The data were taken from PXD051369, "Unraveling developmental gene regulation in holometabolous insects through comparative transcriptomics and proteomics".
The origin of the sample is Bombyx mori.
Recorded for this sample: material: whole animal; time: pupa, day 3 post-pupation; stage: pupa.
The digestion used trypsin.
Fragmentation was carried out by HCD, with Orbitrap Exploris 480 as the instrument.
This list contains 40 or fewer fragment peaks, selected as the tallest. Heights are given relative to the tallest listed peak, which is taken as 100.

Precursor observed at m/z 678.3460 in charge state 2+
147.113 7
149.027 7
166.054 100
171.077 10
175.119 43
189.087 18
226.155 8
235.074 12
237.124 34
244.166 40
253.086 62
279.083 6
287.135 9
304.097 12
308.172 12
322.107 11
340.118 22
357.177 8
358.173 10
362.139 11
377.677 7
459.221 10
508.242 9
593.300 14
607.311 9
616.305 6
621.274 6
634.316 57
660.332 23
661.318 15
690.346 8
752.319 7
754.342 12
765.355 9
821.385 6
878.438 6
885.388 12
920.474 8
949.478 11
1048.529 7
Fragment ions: {"147.11": "y1", "244.17": "y2", "920.47": "y8", "1048.53": "y9", "593.30": "y10^2", "308.17": "b3", "765.36": "b7", "878.44": "b8", "949.48": "b9", "226.16": "y2-H2O"}
Assignment: VAHQAEEIAYPK
Confidence in the match: fairly high
Runners-up: none close
Modified residues: none
Molecular formula: C61H94N16O19
Monoisotopic mass: 1354.6881 Da
Mass error: -7.9 ppm
Explained intensity: 18%
Measured neutral mass: 1354.677 Da
Termini: one end was not made by the enzyme